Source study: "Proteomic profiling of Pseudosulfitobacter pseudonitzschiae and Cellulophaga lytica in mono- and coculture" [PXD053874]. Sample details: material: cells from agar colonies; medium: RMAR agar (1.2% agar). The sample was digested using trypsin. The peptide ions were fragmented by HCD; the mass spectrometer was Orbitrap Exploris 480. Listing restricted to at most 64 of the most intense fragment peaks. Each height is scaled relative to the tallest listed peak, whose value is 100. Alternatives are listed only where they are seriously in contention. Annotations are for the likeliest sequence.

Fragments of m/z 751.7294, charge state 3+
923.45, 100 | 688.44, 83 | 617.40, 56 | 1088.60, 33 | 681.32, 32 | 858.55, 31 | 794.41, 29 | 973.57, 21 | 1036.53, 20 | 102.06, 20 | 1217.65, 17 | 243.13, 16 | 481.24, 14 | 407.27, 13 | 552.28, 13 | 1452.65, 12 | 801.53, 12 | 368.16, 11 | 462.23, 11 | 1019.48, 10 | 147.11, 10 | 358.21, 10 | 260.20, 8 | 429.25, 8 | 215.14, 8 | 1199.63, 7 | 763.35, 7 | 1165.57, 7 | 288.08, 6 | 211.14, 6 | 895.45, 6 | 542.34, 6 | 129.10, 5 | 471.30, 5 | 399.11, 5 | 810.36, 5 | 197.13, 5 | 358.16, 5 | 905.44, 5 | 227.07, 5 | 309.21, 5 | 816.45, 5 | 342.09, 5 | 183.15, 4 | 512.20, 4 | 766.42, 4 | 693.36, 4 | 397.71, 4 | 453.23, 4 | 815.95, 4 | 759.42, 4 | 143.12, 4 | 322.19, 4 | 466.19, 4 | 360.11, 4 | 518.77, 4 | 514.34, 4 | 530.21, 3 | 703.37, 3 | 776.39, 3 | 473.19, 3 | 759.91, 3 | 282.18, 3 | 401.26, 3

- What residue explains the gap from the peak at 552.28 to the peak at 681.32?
  Gap: 129.04 | Match: glutamate (E) | Residue mass: 129.04

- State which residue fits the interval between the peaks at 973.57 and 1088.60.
  The interval measures 115.03 and matches aspartate (D), residue mass 115.03.

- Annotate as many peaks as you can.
  - 102.06: E immonium
- 129.10: y1-H2O+
- 147.11: y1+
- 183.15: int(PL-CO)
- 211.14: int(PL)
- 215.14: int(EL-CO)
- 243.13: int(EL)
- 260.20: y2+
- 282.18: int(IAP)
- 288.08: int(DDG)
- 309.21: y5++
- 322.19: int(HLA)
- 342.09: int(EDD-H2O)
- 358.16: int(IED)
- 358.21: int(PLF)
- 360.11: int(EDD)
- 368.16: b3+
- 397.71: b7++
- 407.27: y3+
- 429.25: int(APLF)
- 462.23: b8++
- 471.30: int(PLFI)
- 481.24: b4+
- 518.77: b9++
- 552.28: b5+
- 617.40: y5+
- 681.32: b6+
- 688.44: y6+
- 776.39: b7-H2O+
- 794.41: b7+
- 801.53: y7+
- 858.55: y8+
- 895.45: a8+
- 905.44: b8-H2O+
- 923.45: b8+
- 973.57: y9+
- 1036.53: b9+
- 1088.60: y10+
- 1165.57: b10+
- 1199.63: y11-H2O+
- 1217.65: y11+
- 1452.65: b13+

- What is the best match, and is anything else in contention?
  TEHLAELEIEDDGIAPLFIK (0.99)

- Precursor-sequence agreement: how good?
  Theory gives m/z 751.7265; the error is then +3.9 ppm.

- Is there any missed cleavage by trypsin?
  None were missed.